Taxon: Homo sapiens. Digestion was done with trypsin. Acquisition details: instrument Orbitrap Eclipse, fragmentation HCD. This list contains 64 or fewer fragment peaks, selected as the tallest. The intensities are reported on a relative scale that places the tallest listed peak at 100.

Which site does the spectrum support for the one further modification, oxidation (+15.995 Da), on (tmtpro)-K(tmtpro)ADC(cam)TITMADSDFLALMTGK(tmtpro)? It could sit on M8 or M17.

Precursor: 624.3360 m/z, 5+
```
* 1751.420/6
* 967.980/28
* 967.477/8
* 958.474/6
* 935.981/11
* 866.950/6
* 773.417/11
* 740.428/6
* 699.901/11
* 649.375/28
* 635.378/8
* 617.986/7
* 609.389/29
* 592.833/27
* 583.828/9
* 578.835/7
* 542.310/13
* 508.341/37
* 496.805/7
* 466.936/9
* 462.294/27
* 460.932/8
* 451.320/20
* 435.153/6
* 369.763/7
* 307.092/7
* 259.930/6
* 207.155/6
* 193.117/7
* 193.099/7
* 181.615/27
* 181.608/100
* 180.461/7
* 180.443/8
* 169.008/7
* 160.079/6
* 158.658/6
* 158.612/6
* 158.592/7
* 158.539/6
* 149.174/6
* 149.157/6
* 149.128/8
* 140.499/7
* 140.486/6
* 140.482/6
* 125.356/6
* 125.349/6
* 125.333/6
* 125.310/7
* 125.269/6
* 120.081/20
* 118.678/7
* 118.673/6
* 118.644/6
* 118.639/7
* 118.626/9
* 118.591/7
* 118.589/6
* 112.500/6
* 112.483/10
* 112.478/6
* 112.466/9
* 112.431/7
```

The observation of y4 at 740.428, b8^2 at 773.417 and b12^2 at 967.477 is consistent with M8 and inconsistent with M17. The position is M8, as in (tmtpro)-K(tmtpro)ADC(cam)TITM(ox)ADSDFLALMTGK(tmtpro).

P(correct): 99%
Fragment assignments: 120.08 -> imm F | 435.15 -> int(TM(ox)AD) | 451.32 -> y1 | 462.29 -> b3^2 | 508.34 -> y2 | 542.31 -> b4^2 | 583.83 -> b5-H2O^2 | 592.83 -> b5^2 | 609.39 -> y3 | 649.38 -> b6^2 | 699.90 -> b7^2 | 740.43 -> y4 | 773.42 -> b8^2 | 958.47 -> b12-H2O^2 | 967.48 -> b12^2